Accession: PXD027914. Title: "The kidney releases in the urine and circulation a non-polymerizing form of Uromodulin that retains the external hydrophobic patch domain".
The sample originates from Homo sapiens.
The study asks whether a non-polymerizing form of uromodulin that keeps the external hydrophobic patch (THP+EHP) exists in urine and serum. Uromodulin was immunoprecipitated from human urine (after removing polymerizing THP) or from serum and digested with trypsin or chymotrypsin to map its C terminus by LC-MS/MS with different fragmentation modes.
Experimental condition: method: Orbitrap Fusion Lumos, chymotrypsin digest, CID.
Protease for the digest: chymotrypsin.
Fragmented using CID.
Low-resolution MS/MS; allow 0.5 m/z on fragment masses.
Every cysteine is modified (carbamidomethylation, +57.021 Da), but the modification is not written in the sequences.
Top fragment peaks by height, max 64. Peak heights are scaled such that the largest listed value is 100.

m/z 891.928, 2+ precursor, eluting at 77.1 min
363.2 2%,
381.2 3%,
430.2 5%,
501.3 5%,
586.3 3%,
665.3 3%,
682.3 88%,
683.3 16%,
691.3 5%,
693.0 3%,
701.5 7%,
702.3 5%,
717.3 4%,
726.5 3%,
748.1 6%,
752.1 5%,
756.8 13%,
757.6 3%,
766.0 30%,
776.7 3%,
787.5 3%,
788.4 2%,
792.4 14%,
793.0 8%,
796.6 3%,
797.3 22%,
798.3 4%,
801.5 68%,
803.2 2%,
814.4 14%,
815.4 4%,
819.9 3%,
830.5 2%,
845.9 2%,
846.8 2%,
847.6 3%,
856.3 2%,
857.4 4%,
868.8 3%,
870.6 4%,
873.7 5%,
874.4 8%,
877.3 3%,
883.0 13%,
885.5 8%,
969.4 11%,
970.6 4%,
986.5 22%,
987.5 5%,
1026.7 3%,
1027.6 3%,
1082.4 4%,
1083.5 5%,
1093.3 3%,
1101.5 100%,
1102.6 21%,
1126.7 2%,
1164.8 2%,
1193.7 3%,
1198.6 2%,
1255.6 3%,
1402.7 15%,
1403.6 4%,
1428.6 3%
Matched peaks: [(381.2, "y3"), (682.3, "y6"), (797.3, "y7"), (969.4, "y9"), (1428.6, "y13"), (793.0, "y14++"), (586.3, "b5"), (701.5, "b6"), (814.4, "b7"), (885.5, "b8"), (986.5, "b9"), (1101.5, "b10"), (1198.6, "b11"), (1255.6, "b12"), (1402.7, "b13"), (766.0, "b14++"), (801.5, "b15++"), (363.2, "y3-H2O"), (665.3, "y6-NH3"), (1083.5, "b10-H2O"), (883.0, "precursor-H2O++"), (798.3, "y7 isotope"), (815.4, "b7 isotope"), (970.6, "y9 isotope"), (987.5, "b9 isotope"), (1102.6, "b10 isotope"), (1403.6, "b13 isotope")]
Suggested sequence: VVRACDLATDPGFQAY, probability 0.99
Modified residues: only the fixed ones; Elemental formula: C78H119N21O25S; Share of listed intensity explained: 75%; Bond coverage: 13 of 15; From protein: Cadherin-related family member 2 (CDHR2, Q9BYE9); Residues: 893-908; Order not shown by the fragments: A4-C5